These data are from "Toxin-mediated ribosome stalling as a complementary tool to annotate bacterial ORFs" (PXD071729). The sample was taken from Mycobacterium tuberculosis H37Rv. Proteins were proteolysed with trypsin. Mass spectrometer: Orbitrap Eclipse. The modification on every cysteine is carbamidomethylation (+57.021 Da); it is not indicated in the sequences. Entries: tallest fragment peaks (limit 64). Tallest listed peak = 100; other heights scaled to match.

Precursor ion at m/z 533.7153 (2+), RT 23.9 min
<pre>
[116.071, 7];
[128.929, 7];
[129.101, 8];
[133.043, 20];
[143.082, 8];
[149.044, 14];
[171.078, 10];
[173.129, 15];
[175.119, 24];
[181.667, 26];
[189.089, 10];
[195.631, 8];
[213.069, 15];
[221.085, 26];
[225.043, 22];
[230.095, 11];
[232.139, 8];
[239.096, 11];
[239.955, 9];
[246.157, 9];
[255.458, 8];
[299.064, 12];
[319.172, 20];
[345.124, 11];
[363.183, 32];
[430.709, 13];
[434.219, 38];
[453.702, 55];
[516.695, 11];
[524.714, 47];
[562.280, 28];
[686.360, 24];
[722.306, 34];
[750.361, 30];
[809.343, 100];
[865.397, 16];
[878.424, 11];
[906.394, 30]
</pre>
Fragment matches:
175.119,y(1)
363.183,y(3)
434.219,y(4)
562.280,y(5)
722.306,y(6)
809.343,y(7)
906.394,y(8)
453.702,y(8)(2+)
345.124,b(3)
133.043,a(1)
230.095,a(2)
524.714,prec-H2O(2+)
Best candidate: CPSCQAGMR
Confidence: confident, 99%
Also possible: none
Molecular formula: C39H67N15O14S3; Error: +0.6 ppm; Share of listed intensity explained: 55%; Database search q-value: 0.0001; Protein: Alcohol dehydrogenase B (adhB, P9WQC7); Location: 95-103